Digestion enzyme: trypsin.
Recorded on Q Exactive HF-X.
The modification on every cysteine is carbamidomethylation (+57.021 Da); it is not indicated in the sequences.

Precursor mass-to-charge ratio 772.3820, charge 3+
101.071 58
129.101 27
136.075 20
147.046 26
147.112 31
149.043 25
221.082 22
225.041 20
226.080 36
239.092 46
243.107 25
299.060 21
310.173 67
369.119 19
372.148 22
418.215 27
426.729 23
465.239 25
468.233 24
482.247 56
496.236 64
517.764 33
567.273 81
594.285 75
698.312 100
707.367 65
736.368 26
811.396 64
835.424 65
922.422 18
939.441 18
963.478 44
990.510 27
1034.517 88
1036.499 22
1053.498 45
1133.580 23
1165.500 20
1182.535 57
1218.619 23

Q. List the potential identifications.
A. VDIHEIQQAVENQLMAGEYK
Assignment confidence: 99%

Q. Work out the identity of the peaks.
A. {"698.31": "y6+", "1034.52": "b9+", "567.27": "y5+", "594.29": "b5+", "310.17": "y2+", "707.37": "b6+", "835.42": "b7+", "496.24": "y4+", "811.40": "y7+", "101.07": "imm Q", "1182.54": "y10+", "482.25": "b8++", "1053.50": "y9+", "963.48": "b8+", "517.76": "b9++", "147.11": "y1+", "129.10": "y1-H2O+", "418.22": "b7++", "243.11": "int(NQ)", "465.24": "b4+", "1133.58": "b10+", "372.15": "int(ENQ)", "1165.50": "y10-NH3+", "136.08": "imm Y", "922.42": "y8-NH3+"}

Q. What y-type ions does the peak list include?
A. y1, y2, y4, y5, y6, y7, y9 and y10.

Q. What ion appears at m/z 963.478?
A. At m/z 963.478 the ion is b8+, which denotes the first 8 residues (VDIHEIQQ), charge 1+.